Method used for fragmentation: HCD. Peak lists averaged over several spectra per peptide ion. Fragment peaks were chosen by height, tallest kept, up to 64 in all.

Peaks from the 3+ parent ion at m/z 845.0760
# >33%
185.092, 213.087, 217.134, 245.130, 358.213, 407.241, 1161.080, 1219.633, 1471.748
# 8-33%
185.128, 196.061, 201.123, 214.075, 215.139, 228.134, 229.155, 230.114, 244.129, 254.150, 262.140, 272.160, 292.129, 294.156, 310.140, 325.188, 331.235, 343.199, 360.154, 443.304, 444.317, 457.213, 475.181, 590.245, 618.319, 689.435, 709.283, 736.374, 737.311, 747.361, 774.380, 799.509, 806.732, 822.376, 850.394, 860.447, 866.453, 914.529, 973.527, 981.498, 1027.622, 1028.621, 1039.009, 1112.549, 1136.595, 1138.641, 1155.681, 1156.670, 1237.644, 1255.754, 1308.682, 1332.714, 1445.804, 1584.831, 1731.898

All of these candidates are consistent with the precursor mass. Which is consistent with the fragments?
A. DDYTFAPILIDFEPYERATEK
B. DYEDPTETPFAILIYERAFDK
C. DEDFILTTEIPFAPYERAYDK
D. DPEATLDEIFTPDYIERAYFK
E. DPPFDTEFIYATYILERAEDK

Candidate E: DPPFDTEFIYATYILERAEDK. Matched fragment ions of the b and y series: 0 for A, 1 for B, 3 for C, 3 for D and 20 for E.

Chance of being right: 0.99
Fragment matches: y2 = 262.140, y5 = 618.319, y6 = 747.361, y7 = 860.447, y8 = 973.527, y9 = 1136.595, y10 = 1237.644, y11 = 1308.682, y12 = 1471.748, y12^2+ = 736.374, y13 = 1584.831, y14 = 1731.898, y14^2+ = 866.453, y16^2+ = 981.498, y17^2+ = 1039.009, y18^2+ = 1112.549, y19^2+ = 1161.080, y19^3+ = 774.380, y20^3+ = 806.732, b2 = 213.087, b3 = 310.140, b4 = 457.213, y2-H2O = 244.129, y10-H2O = 1219.633, b3-H2O = 292.129, a2 = 185.092, internal PF-CO = 217.134, internal PF = 245.130, internal PFD = 360.154, internal PFDTE = 590.245, internal PFDTEF = 737.311